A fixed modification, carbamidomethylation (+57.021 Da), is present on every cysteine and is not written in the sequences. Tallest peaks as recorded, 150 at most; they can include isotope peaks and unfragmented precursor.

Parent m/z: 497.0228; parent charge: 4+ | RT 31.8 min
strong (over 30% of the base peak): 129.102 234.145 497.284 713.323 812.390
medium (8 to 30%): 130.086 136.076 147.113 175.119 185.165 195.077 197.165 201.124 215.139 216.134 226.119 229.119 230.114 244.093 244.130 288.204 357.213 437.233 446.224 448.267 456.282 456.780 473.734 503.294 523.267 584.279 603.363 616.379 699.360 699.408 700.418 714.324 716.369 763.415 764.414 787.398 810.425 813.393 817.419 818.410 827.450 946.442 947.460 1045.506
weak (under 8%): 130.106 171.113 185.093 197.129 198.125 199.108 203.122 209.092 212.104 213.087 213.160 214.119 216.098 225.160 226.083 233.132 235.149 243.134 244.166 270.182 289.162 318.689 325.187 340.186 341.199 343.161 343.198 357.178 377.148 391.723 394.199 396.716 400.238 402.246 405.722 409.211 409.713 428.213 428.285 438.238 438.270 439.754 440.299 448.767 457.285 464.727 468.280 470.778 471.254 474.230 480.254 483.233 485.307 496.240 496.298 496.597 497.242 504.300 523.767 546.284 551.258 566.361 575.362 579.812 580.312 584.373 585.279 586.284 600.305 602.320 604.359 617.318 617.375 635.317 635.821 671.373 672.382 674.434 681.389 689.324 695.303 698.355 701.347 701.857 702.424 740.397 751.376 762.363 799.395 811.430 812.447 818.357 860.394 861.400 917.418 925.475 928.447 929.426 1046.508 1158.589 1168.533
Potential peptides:
#1 KIDKVNEIVETNRPDSK	99%
Modifications: none; Precursor mass error: +1.6 ppm; Share of listed intensity explained: 36%; Bond coverage: 12 of 16; Protein's organism: Homo sapiens; Measured neutral mass: 1984.062 Da
Peak labels:
- y1-H2O, 129.102
- y2, 234.145
- y1, 147.113
- y7, 817.419
- y9 2+, 523.267
- y1-NH3, 130.086
- y2-H2O, 216.134
- b7-NH3, 810.425
- y8 2+, 473.734
- b7, 827.450
- y6, 716.369
- int IDKV, 456.282
- b3, 357.213
- y4, 446.224
- y10 2+, 579.812
- int NEI, 357.178
- int NRPD, 483.233
- y9 2+ isotope, 523.767
- b7-NH3 2+, 405.722
- y7 2+, 409.211
- y8-H2O, 928.447
- y2 isotope, 235.149
- y1-H2O isotope, 130.106
- int VNE, 343.161
- int DKV, 343.198
- b8 2+, 470.778
- y10 2+ isotope, 580.312
- y8-H2O 2+, 464.727
- y6-H2O, 698.355
- b4-NH3, 468.280
- b4, 485.307
- b5-H2O, 566.361
- b5, 584.373
- b3-NH3, 340.186
- b6-NH3 2+, 341.199
- b6-NH3, 681.389
- y7-H2O, 799.395
- y7 2+ isotope, 409.713
- y5, 602.320
- y11-NH3 2+, 635.821
- y11-H2O 2+, 635.317
- y12 2+, 701.347
- y8-NH3, 929.426
- b2-NH3, 225.160
- int KVNE, 471.254
- b7-NH3 isotope, 811.430
- y4-H2O, 428.213

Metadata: The sample was taken from Homo sapiens. Conditions of this sample: clinical group: histologically normal; time: fetal; material: liver; extract: basic reversed-phase peptide fractionation; method: basic reversed-phase fractionation, LTQ Orbitrap Elite; fraction: 19. Method used for fragmentation: HCD.